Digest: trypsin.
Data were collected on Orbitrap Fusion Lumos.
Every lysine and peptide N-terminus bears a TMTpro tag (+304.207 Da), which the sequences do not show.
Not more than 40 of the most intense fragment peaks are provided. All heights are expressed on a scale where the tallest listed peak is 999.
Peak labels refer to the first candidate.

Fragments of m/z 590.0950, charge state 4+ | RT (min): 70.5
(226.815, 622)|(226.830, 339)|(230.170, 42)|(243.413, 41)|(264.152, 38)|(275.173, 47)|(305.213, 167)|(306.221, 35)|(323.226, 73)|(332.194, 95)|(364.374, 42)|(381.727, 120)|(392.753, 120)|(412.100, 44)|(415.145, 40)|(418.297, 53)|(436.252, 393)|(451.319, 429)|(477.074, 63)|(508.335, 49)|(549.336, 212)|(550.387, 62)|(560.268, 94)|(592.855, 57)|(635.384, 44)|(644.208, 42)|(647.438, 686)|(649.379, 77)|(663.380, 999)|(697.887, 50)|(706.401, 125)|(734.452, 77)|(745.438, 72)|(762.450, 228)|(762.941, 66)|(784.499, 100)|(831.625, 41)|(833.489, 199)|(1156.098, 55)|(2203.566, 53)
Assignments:
| m/z | ion |
|---|---|
| 305.213 | intact tag |
| 392.753 | y4++ |
| 436.252 | b1 |
| 451.319 | y1 |
| 549.336 | b2 |
| 550.387 | y2 |
| 635.384 | a3 |
| 647.438 | y3 |
| 649.379 | y9++ |
| 663.380 | b3 |
| 697.887 | y10-NH3++ |
| 706.401 | y10++ |
| 734.452 | a4 |
| 762.450 | b4 |
| 762.941 | y11++ |
| 784.499 | y4 |
| 833.489 | b5 |
Rank 1: MINVALNNGTLQHPVK
Confidence: almost certain
Monoisotopic mass: 2356.3546 Da; Intensity explained: 65%; Backbone bonds with an ion: 11 of 15; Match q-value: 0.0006; Observed mass: 2356.351 Da